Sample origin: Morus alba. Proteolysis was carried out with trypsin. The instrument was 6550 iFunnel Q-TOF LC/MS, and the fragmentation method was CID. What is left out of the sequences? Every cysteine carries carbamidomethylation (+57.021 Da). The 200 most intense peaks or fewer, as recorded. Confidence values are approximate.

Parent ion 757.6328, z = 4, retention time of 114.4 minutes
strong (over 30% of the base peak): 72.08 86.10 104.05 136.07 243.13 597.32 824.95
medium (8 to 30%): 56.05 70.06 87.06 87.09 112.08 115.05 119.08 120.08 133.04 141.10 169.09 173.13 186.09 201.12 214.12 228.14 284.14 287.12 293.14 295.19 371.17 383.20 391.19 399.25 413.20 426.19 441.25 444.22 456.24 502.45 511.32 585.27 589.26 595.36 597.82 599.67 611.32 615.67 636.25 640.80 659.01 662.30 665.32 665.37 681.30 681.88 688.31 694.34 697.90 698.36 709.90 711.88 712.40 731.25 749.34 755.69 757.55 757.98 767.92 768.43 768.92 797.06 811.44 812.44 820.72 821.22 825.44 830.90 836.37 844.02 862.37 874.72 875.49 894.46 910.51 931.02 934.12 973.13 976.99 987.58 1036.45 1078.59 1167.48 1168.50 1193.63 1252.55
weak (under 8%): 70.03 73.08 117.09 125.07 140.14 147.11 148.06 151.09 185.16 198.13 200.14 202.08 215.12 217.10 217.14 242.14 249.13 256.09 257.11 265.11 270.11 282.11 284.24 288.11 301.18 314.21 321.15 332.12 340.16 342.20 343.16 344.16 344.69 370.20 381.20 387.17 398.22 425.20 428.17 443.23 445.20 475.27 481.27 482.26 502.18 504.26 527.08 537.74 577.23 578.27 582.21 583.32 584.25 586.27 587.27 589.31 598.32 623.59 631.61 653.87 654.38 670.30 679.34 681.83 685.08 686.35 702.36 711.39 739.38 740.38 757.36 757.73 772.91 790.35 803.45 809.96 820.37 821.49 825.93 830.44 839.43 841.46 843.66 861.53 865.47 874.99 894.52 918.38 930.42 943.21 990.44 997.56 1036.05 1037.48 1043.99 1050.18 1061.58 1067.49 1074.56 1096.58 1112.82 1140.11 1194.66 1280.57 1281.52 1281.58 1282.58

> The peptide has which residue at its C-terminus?
The residue is arginine (R).

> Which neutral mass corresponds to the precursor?
3026.502 Da = 4 × (m/z − 1.00728).

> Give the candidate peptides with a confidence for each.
{"GGAYTGEISAEMLVNLDIPWVIIGHSER": "90%"}

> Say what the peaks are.
- immonium P, 70.06
- immonium V, 72.08
- immonium L/I, 86.10
- immonium M, 104.05
- immonium Y, 136.07
- b3, 186.09
- y5-H2O++, 284.14
- y5++, 293.14
- AEM internal, 332.12
- NLD internal, 343.16
- y3, 391.19
- y15+++, 583.32
- y5, 585.27
- y10++, 597.32
- y10++ 13C, 597.82
- y10++ 13C2, 598.32
- b7, 636.25
- y11++, 653.87
- y11++ 13C, 654.38
- y6, 698.36
- y12++, 711.39
- b8, 749.34
- y13++, 767.92
- y7, 811.44
- y7 13C, 812.44
- y14++, 824.95
- y14++ 13C, 825.44
- b9, 836.37
- y15-H2O++, 865.47
- y8, 910.51
- y16++, 931.02
- b11, 1036.45
- y9-H2O, 1078.59
- y9, 1096.58
- y20++, 1140.11
- b12, 1167.48
- y10, 1193.63
- b13, 1280.57
- b13 13C, 1281.58
- b13 13C2, 1282.58

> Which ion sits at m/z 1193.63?
You are looking at y10 at m/z 1193.63, which corresponds to the last 10 residues (PWVIIGHSER), charge 1+.

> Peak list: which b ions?
b3, b7, b8, b9, b11, b12 and b13.

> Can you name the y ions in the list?
y3, y5, y6, y7, y8, y9, y10, y11, y12, y13, y14, y15, y16 and y20.

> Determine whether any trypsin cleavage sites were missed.
None were missed.